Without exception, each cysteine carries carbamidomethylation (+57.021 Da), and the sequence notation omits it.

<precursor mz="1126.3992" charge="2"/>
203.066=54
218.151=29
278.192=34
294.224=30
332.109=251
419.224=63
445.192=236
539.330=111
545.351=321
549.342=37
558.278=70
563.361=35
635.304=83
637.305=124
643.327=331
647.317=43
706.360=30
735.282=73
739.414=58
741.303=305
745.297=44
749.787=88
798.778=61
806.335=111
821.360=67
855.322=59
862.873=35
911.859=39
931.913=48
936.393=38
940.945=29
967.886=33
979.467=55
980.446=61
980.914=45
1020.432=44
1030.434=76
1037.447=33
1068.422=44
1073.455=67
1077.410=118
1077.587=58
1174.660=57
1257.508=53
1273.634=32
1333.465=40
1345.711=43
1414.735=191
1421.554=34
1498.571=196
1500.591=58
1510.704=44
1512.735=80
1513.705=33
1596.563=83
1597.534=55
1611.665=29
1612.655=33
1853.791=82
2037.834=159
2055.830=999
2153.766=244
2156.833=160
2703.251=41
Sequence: SDELLGS(+79.97)DDS(+79.97)HDGESESNAK
Conf.: 99%
Theoretical neutral mass: 2250.7839 Da | Mass error: -0.0 ppm | Bond coverage: 10 of 19 | Organism: Homo sapiens
Assignments: 332.11: b3; 445.19: b4; 1077.41: prec-H3PO4²⁺; 1596.56: y15-H3PO4; 635.30: y6; 558.28: b5; 1073.46: y10; 821.36: y8; 419.22: y4; 798.78: y15-H3PO4²⁺; 855.32: y16-H3PO4²⁺; 203.07: b2; 1257.51: y12-H3PO4; 1333.47: b12-H3PO4; 911.86: y17-H3PO4²⁺; 936.39: y9; 218.15: y2

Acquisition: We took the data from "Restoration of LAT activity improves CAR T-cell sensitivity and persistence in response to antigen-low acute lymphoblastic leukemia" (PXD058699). The biological source of the sample is Homo sapiens. Protein cleavage by trypsin. For these measurements the instrument was Q Exactive HF-X. Fragment m/z values are singly charged equivalents where a charge could be assigned, and as recorded otherwise.